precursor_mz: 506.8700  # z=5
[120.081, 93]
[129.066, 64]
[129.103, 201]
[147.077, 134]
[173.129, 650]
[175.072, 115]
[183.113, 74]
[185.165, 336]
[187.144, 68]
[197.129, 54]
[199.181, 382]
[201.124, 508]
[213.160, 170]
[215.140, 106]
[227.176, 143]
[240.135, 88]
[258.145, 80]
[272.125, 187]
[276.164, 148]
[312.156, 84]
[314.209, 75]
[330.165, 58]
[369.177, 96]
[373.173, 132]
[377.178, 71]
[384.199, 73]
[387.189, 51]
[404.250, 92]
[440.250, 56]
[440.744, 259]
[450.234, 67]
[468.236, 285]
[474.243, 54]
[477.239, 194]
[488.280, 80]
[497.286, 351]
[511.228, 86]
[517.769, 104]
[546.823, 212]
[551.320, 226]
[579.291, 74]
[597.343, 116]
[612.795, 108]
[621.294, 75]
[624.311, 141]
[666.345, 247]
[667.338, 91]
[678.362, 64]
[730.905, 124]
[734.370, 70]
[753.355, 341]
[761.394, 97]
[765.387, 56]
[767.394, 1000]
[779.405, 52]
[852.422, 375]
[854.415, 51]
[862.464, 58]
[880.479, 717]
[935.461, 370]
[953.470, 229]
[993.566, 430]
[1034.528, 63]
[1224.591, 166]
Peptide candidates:
1. SSAQHLEVTVGDLTVIITDFKEK (very likely)
Modified residues: none
Explained intensity: 91%
Bonds covered: 15 of 22
Source protein: YY1-associated factor 2 (YAF2, Q8IY57)
Protein's organism: Homo sapiens
Order taken from the database: A3-H5, V10-D12, K21-K23
Interpreted peaks:
y3 404.250
y4 551.320
y4²⁺ 276.164
y5 666.345
y6 767.394
y6²⁺ 384.199
y7 880.479
y7²⁺ 440.744
y8 993.566
y8²⁺ 497.286
y9²⁺ 546.823
y10²⁺ 597.343
b2 175.072
b5 511.228
b6 624.311
b7 753.355
b7²⁺ 377.178
b8 852.422
b9 953.470
b9²⁺ 477.239
b12 1224.591
b12²⁺ 612.795
y1-H2O 129.103
y2-H2O 258.145
y7-H2O 862.464
y8-H2O²⁺ 488.280
y13-H2O²⁺ 730.905
b9-H2O 935.461
b9-H2O²⁺ 468.236
b10-H2O 1034.528
b10-H2O²⁺ 517.769
a2 147.077
internal-VT-CO 173.129
internal-VT-H2O 183.113
internal-VI-CO 185.165
internal-LT-CO 187.144
internal-LT-H2O 197.129
internal-II-CO 199.181
internal-VT 201.124
internal-VI 213.160
internal-LT 215.140
internal-II 227.176
internal-VGD 272.125
internal-EVT-H2O 312.156
internal-LTV 314.209
internal-EVT 330.165
internal-TVGD 373.173
internal-GDLT 387.189
F immonium 120.081

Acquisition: The sample under study is from Homo sapiens. The peptides come from proteins digested with trypsin. The method of fragmentation was HCD.